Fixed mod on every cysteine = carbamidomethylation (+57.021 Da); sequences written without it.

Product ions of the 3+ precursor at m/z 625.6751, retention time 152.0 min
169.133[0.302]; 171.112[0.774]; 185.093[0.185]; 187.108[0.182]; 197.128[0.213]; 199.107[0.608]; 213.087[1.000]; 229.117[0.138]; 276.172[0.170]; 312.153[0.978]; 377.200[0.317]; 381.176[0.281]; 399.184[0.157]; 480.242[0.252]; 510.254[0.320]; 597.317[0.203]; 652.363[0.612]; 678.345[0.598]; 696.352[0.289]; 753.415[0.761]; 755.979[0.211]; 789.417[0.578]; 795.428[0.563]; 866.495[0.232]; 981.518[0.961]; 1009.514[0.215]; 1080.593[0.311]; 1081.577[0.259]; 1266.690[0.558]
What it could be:
#1 VPTPDVSVVDLTFKTEK, probability 0.98
Formula: C85H139N19O28; Monoisotopic mass: 1874.0037 Da; Error: -0.1 ppm; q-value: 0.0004; Measured neutral mass: 1874.003 Da; Order not fixed by the main ion series: V1-P2, P4-D5, F13-K14, T15-K17
Assignments: 169.133 (a2); 171.112 (int. PT-CO); 185.093 (int. PD-CO); 187.108 (int. VS); 197.128 (b2); 199.107 (int. PT); 213.087 (int. PD); 229.117 (int. DL); 276.172 (int. FK); 312.153 (int. PDV); 377.200 (y3); 399.184 (int. PDVS); 510.254 (b5); 652.363 (y5); 678.345 (b7-H2O); 696.352 (b7); 753.415 (y6); 789.417 (y14^2); 795.428 (b8); 866.495 (y7); 981.518 (y8); 1009.514 (b10); 1080.593 (y9); 1266.690 (y11)

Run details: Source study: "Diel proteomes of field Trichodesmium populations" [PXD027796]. The sample: organism: Trichodesmium; material: colonies of mixed morphology; setting: open ocean surface, subtropical Atlantic; extract: SDS protein extract, tryptic digest. Digested with trypsin. Instrument used: Q Exactive HF.